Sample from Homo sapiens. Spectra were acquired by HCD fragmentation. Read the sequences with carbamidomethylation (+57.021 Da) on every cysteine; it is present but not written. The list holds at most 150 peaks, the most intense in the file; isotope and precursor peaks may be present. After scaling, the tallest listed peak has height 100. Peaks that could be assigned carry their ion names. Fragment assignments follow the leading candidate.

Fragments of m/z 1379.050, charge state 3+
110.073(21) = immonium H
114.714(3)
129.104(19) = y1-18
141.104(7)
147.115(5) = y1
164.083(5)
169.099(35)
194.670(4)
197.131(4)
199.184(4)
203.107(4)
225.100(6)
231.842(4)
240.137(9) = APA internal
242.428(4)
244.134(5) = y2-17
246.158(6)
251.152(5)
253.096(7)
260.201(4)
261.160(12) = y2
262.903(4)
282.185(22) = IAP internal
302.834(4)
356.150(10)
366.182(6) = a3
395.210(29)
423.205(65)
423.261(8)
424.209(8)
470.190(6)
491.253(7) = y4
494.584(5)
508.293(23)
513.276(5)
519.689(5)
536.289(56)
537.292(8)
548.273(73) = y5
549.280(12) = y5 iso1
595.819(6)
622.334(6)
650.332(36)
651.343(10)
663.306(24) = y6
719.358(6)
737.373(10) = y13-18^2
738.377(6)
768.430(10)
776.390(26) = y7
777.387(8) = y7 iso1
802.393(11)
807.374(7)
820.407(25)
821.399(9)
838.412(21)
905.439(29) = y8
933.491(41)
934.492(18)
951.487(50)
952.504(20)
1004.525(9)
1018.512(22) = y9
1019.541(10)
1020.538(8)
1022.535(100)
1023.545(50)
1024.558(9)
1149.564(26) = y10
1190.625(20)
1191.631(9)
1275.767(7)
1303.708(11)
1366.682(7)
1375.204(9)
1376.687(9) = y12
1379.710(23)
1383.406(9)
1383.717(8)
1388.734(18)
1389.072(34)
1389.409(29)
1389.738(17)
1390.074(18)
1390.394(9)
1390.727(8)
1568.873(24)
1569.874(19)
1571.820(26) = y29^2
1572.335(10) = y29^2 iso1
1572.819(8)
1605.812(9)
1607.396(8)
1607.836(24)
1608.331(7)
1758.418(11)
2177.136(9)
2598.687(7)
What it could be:
  [Acetyl]-VDHINSTIAPALISSGLSVVEQEKLDNLMLELDGTENK [55%]
  VDHINSTIAPALISSGLSVVEQEK[Acetyl]LDNLMLELDGTENK [35%]
The site of the modification is ambiguous.
Source protein: Gamma-enolase (ENO2, P09104); Position in protein: 66-103; Neutral mass: 4134.128 Da